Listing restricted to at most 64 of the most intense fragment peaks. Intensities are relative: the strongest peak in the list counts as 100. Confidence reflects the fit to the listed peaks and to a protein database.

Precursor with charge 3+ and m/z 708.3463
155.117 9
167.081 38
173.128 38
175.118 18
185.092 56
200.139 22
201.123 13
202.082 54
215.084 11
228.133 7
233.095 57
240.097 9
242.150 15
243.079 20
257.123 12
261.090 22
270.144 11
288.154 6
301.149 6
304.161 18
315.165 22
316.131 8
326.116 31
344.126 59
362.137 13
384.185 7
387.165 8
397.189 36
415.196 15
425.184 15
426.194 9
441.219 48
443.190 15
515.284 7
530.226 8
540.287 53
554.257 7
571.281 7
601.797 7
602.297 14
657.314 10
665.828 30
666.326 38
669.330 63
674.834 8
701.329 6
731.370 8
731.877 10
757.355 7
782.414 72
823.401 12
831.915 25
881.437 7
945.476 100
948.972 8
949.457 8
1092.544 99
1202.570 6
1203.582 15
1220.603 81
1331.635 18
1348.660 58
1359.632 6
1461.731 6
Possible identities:
1. EMTVSNIQQFYLEVHER	near certain
Modified residues: none | Chemical formula: C93H143N25O30S | Calculated monoisotopic mass: 2122.0153 Da | Precursor error: +0.8 ppm | Cleavages seen: 14 of 16 | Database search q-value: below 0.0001 | Protein match: DEAD-box ATP-dependent RNA helicase CshA (cshA, A0ABM5M4I0) | Protein positions: 210-226 | Species: Bacillus atrophaeus | Precursor neutral mass: 2122.017 Da
Fragment annotation: [(173.13, "internal-TV-CO"), (175.12, "y1"), (200.14, "internal-NI-CO"), (201.12, "internal-TV"), (202.08, "internal-SN"), (228.13, "internal-NI"), (233.10, "a2"), (242.15, "internal-IQ"), (243.08, "b2-H2O"), (257.12, "internal-QQ"), (261.09, "b2"), (270.14, "internal-TVS-H2O"), (288.15, "internal-TVS"), (301.15, "internal-VSN"), (304.16, "y2"), (315.17, "internal-SNI"), (344.13, "b3-H2O"), (362.14, "b3"), (441.22, "y3"), (443.19, "b4-H2O"), (530.23, "b5-H2O"), (540.29, "y4"), (601.80, "y9-H2O 2+"), (602.30, "y9-NH3 2+"), (665.83, "y10-H2O 2+"), (666.33, "y10-NH3 2+"), (669.33, "y5"), (674.83, "y10 2+"), (731.37, "y11 2+"), (731.88, "y11 2+ isotope"), (757.36, "b7-H2O"), (782.41, "y6"), (823.40, "y13-NH3 2+"), (831.92, "y13 2+"), (945.48, "y7"), (1092.54, "y8"), (1203.58, "y9-NH3"), (1220.60, "y9"), (1331.64, "y10-NH3"), (1348.66, "y10")]

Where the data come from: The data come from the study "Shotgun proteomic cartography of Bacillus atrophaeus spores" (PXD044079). Sample source (organism): Bacillus atrophaeus ATCC 9372. Sample details: strain: ATCC 9372; material: spores; extract: SDS-PAGE single band, trypsin digest. The digest was prepared with trypsin. The instrument was Q Exactive HF.